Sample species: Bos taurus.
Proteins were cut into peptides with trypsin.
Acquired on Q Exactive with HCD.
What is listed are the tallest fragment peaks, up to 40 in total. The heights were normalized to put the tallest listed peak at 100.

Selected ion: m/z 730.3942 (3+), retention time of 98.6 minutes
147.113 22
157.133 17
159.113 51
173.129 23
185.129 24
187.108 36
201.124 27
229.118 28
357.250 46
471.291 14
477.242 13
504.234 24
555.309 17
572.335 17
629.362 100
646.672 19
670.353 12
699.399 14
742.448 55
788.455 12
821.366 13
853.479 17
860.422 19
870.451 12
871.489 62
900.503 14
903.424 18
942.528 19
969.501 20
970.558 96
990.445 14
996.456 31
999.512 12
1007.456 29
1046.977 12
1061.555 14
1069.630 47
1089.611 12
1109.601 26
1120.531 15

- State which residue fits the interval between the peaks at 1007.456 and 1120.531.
  Subtraction gives 113.075, which matches the residue mass of leucine or isoleucine (L/I) (113.084).

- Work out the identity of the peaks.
  147.113 y1 +K | 357.250 y3 +PL | 471.291 y4 +N | 572.335 y5 +T | 629.362 y6 +G | 742.448 y7 +L | 871.489 y8 +E | 970.558 y9 +V | 1069.630 y10 +V | 187.108 b2 +SV | 860.422 b8 | 1007.456 b9 +M(+15.99) | 1120.531 b10 +I | 555.309 y5-NH3 | 853.479 y8-H2O | 990.445 b9-NH3 | 159.113 a2 | 201.124 int. VE-CO | 229.118 int. VE

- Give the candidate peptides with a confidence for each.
    SVFNGLNQM(+15.99)IVVELGTNPLK 99%